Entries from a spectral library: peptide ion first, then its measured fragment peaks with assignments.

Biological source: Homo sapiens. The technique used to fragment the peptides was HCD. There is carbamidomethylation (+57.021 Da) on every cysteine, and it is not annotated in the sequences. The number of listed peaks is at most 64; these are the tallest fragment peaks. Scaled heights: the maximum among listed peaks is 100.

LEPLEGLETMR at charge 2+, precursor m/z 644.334
110.07 1
120.08 7
129.10 4
136.08 1
141.07 1
143.12 1 int. GL-CO
152.11 1
155.08 1
156.08 1
157.13 2
158.09 2 y1-NH3
159.08 1
171.11 1 int. GL
175.12 9 y1
183.15 78 int. PL-CO
186.09 1
195.09 3
197.13 4
201.12 4
211.14 42 int. PL
213.09 1
215.14 37 a2
215.16 2
229.12 1
235.12 2
243.13 20 b2
244.17 4
249.12 4
253.13 4
277.12 5
284.01 1
295.16 1
298.14 1
300.15 4 int. LEG
306.16 2 y2
312.19 1 a3
313.03 1
322.17 1 b3-H2O
340.19 18 b3
390.18 1 y3-NH3
397.21 4 int. PLEG
407.21 14 y3
482.30 4
494.23 1
495.21 1
510.29 2 int. PLEGL
512.24 1
518.24 1 y4-H2O
523.27 32 y9^2+
536.25 19 y4
589.31 2
603.31 1
649.33 7 y5
689.33 1 y6-NH3
699.87 1
706.35 76 y6
724.49 1
817.39 11 y7-H2O
835.40 100 y7
948.48 36 y8
1045.53 34 y9
Match confidence: high, 99%